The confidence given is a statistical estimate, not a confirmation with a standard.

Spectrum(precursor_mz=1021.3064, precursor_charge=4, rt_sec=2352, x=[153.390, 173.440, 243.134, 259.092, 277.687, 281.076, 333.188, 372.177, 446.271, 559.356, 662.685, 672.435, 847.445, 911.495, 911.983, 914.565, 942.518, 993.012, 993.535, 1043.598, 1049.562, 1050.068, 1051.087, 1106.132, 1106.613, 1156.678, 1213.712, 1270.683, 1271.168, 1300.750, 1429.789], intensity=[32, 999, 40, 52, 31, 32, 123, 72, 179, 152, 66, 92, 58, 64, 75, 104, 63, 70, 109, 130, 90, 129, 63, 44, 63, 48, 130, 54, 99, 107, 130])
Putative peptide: SQPKEM[+15.9949]LPIVDKPTLQYIIEEAIESGIEEILIITGR (fairly confident, 90%)
Calculated monoisotopic mass: 4081.1909 Da; Precursor mass error: +1.4 ppm; Matched intensity: 52%; Bonds covered: 14 of 35; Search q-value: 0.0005; Protein match: UTP--glucose-1-phosphate uridylyltransferase (gtaB, Q183E9); Organism: Clostridioides difficile; Observed mass: 4081.196 Da
Marked peaks: 446.271 y_4, 559.356 y_5, 1043.598 y_9, 1429.789 y_13, 1213.712 y_11, 1050.068 b_18++ iso1, 333.188 y_3, 1300.750 y_12, 914.565 y_8, 672.435 y_6, 1049.562 b_18++, 372.177 int(IEE), 993.012 b_17++, 911.495 b_16++, 847.445 b_22+++, 1270.683 b_22++, 259.092 int(EE), 1156.678 y_10, 243.134 int(IE)

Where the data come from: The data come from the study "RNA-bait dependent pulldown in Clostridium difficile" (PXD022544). Organism(s): Clostridioides difficile 630. Sample conditions: strain: 630; material: cell lysate; extract: RNA-bait pull-down eluate (streptavidin beads). Enzyme used for proteolysis: trypsin. For these measurements the instrument was Orbitrap Fusion and fragmentation was done by HCD.